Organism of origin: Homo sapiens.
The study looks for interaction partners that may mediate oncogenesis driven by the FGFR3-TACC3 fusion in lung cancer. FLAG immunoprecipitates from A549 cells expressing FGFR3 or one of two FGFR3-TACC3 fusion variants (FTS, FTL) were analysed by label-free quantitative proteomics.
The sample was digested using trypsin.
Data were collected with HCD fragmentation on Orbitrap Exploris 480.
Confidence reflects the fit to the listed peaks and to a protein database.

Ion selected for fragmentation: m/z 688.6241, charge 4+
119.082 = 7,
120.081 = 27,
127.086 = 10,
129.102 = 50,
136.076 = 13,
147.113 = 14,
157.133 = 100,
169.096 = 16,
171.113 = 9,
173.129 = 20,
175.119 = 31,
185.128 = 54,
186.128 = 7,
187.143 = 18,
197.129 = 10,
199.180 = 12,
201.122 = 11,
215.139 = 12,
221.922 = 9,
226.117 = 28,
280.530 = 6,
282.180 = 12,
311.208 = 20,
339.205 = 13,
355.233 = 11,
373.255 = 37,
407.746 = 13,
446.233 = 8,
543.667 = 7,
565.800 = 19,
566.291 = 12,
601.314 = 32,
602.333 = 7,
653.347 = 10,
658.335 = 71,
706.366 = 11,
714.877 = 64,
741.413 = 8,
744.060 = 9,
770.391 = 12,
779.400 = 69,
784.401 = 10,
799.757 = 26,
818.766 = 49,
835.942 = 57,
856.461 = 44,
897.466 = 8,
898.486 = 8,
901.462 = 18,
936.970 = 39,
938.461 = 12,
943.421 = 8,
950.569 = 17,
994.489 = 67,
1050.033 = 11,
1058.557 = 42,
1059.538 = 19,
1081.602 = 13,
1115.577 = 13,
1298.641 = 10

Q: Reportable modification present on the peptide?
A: No modification to report.

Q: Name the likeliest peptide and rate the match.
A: ALLGPALKDAMLELNASNDRGIDVVR
Confidence in the match: 99%
Next best: nothing close

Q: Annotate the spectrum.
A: 175.119: y1, 373.255: y3, 407.746: y7²⁺, 565.800: y10²⁺, 601.314: y11²⁺, 658.335: y12²⁺, 714.877: y13²⁺, 779.400: y14²⁺, 835.942: y15²⁺, 901.462: y16²⁺, 936.970: y17²⁺, 994.489: y18²⁺, 1058.557: y19²⁺, 799.757: y22³⁺, 818.766: y23³⁺, 856.461: y24³⁺, 185.128: b2, 355.233: b4, 950.569: b10, 1081.602: b11, 1298.641: y12-NH3, 706.366: y13-NH3²⁺, 770.391: y14-H2O²⁺, 1050.033: y19-NH3²⁺, 157.133: a2, 169.096: int. PA, 171.113: int. LG, 226.117: int. GPA, 282.180: int. PAL

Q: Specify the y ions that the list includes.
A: y1, y3, y7, y10, y11, y12, y13, y14, y15, y16, y17, y18, y19, y22, y23 and y24.

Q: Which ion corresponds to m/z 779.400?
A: m/z: 779.400 | Ion: y14²⁺ | Description: the last 14 residues (ELNASNDRGIDVVR), charge 2+

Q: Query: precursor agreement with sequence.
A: Calc. m/z 688.6260, error -2.8 ppm.

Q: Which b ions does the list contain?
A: b2, b4, b10 and b11.